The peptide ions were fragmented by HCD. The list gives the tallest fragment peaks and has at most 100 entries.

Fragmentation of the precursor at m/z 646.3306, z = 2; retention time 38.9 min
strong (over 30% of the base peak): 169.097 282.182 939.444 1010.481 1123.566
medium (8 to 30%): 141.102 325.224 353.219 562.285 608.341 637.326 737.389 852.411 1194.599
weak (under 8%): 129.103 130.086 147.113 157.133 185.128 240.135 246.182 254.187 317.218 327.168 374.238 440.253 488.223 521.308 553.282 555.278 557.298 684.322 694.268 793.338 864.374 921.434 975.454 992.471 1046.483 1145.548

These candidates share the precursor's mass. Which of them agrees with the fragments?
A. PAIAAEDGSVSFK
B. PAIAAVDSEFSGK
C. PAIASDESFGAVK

C, which is PAIASDESFGAVK.

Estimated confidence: very strong, 99%
Fragment ions: {"129.103": "y1-H2O", "130.086": "y1-NH3", "141.102": "a2", "147.113": "y1", "157.133": "internal-AI-CO", "169.097": "b2", "185.128": "internal-AI", "246.182": "y2", "254.187": "a3", "282.182": "b3", "317.218": "y3", "325.224": "a4", "353.219": "b4", "374.238": "y4", "440.253": "b5", "521.308": "y5", "553.282": "y11-H2O^2+", "555.278": "b6", "562.285": "y11^2+", "608.341": "y6", "637.326": "precursor-H2O^2+", "684.322": "b7", "737.389": "y7", "852.411": "y8", "921.434": "y9-H2O", "939.444": "y9", "992.471": "y10-H2O", "1010.481": "y10", "1046.483": "b11", "1123.566": "y11", "1145.548": "b12", "1194.599": "y12"}